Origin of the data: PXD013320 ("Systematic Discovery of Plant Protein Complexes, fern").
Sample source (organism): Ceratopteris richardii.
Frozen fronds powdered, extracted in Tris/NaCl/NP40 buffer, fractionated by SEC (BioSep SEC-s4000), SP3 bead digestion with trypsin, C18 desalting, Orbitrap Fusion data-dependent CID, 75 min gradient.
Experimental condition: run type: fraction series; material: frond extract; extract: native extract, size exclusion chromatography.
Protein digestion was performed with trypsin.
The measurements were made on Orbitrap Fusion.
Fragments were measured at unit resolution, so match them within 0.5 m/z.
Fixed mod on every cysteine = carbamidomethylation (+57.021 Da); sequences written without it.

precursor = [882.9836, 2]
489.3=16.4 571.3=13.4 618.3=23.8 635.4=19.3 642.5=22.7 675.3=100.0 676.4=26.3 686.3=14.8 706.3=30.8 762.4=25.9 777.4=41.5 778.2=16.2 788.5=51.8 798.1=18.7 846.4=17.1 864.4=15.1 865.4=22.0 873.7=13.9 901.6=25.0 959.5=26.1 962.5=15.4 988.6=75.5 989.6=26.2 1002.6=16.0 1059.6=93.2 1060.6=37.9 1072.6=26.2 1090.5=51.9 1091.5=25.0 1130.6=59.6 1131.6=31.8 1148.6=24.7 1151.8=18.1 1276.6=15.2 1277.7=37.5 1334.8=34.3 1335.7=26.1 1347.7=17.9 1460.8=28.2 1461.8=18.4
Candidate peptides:
- VAM(ox)LGFAASILGEAITGK [99%]
Modifications: oxidation on M3
Chemical formula: C79H133N19O24S
Theoretical neutral mass: 1763.9492 Da
Precursor error: +2.0 ppm
From protein: Photosystem II 22 kDa protein, chloroplastic (KP509_36G021200, A0A8T2QA93)
Neutral mass: 1763.953 Da
Residues the ladder does not order: V1-A2, M3-L4, T16-K18
Labelled peaks: y5 (489.3), y6 (618.3), y7 (675.3), y8 (788.5), y9 (901.6), y10 (988.6), y11 (1059.6), y12 (1130.6), y13 (1277.7), y14 (1334.8), y16 2+ (798.1), b6 (635.4), b7 (706.3), b8 (777.4), b9 (864.4), b11 (1090.5), b13 (1276.6), b14 (1347.7), b15 (1460.8), b9-H2O (846.4), b10-H2O (959.5), b11-H2O (1072.6), y7 M+1 (676.4), b8 M+1 (778.2), y10 M+1 (989.6), y11 M+1 (1060.6), b11 M+1 (1091.5), y12 M+1 (1131.6), y14 M+1 (1335.7), b15 M+1 (1461.8)